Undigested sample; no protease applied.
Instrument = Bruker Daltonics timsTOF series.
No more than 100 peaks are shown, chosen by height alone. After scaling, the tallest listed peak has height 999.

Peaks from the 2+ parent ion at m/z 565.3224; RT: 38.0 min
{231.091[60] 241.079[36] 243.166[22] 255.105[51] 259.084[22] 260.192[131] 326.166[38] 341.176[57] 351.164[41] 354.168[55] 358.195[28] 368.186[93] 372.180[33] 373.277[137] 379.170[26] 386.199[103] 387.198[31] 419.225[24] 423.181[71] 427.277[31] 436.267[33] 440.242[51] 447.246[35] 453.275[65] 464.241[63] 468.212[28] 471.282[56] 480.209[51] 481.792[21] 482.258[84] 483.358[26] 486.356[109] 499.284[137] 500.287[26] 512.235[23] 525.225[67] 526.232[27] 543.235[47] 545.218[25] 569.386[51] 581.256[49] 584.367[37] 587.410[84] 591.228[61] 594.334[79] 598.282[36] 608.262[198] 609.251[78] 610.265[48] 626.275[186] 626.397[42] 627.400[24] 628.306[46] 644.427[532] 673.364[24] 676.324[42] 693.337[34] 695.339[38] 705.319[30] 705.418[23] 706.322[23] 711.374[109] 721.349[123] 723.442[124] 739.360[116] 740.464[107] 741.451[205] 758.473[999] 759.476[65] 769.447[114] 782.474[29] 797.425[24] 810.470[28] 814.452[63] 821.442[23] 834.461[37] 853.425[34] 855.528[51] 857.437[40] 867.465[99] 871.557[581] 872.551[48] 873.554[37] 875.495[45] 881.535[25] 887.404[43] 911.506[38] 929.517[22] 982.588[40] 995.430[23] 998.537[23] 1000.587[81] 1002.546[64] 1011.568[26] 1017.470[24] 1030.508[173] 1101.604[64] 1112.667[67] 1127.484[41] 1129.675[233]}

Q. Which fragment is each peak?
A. 758.473 y7, 871.557 y8, 644.427 y6, 741.451 y7-NH3, 626.275 b6-H2O, 373.277 y3, 260.192 y2, 739.360 b7-H2O, 486.356 y4, 740.464 y7-H2O, 386.199 INGT internal, 587.410 y5, 1000.587 y9, 525.225 b5-H2O, 759.476 y7 isotope, 231.091 a2, 354.168 b3-H2O, 569.386 y5-H2O, 872.551 y8 isotope, 543.235 b5, 626.397 y6-H2O, 982.588 y9-H2O, 873.554 y8 2nd isotope, 241.079 b2-H2O, 853.425 b8-NH3, 436.267 y8²⁺, 372.180 b3, 387.198 INGT internal isotope, 427.277 y8-H2O²⁺, 468.212 b4-H2O, 526.232 b5-H2O isotope, 627.400 y6-H2O isotope, 998.537 b9, 259.084 b2, 243.166 y2-NH3

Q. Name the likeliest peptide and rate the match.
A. EEINGTILKL
ID confidence: 0.99

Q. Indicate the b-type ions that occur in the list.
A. b2, b3, b5 and b9.

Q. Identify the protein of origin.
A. Sterile alpha motif domain-containing protein 9 (SAMD9, Q5K651), residues 612 to 621.

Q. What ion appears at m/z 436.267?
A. m/z: 436.267 | Ion: y8²⁺ | Description: the last 8 residues (INGTILKL), charge 2+